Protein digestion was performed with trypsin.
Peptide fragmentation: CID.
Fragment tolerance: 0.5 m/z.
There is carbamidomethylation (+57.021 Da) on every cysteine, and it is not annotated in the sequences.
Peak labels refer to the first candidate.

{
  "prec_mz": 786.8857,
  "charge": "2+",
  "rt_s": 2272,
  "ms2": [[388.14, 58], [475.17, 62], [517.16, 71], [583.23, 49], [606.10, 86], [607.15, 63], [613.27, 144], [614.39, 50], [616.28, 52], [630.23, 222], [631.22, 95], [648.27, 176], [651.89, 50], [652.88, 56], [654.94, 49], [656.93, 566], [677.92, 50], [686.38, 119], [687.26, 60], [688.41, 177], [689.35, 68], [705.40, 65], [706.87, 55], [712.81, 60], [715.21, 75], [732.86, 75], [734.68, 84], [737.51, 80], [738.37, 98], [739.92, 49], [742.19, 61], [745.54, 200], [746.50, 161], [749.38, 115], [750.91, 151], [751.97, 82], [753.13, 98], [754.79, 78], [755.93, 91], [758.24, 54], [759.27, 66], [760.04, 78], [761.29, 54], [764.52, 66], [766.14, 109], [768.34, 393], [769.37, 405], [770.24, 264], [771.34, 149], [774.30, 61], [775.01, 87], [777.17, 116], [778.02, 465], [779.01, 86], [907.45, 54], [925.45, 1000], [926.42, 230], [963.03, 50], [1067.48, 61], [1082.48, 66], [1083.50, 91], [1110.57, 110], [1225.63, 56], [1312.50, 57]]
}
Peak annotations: {"925.45": "y9", "656.93": "y13 2+", "778.02": "parent-H2O 2+", "926.42": "y9 M+1", "630.23": "b6-H2O", "648.27": "b6", "771.34": "y7", "613.27": "y12 2+", "1110.57": "y11", "475.17": "y4", "1312.50": "y13", "1225.63": "y12", "907.45": "y9-H2O"}
Best match: FLSN[Deamidated]GQPGPAQNVDK (confidence 98%)
Modifications: deamidation on N4 | Theoretical neutral mass: 1571.7580 Da | Mass error: -0.7 ppm | Matched intensity: 40% | Bonds covered: 6 of 14 | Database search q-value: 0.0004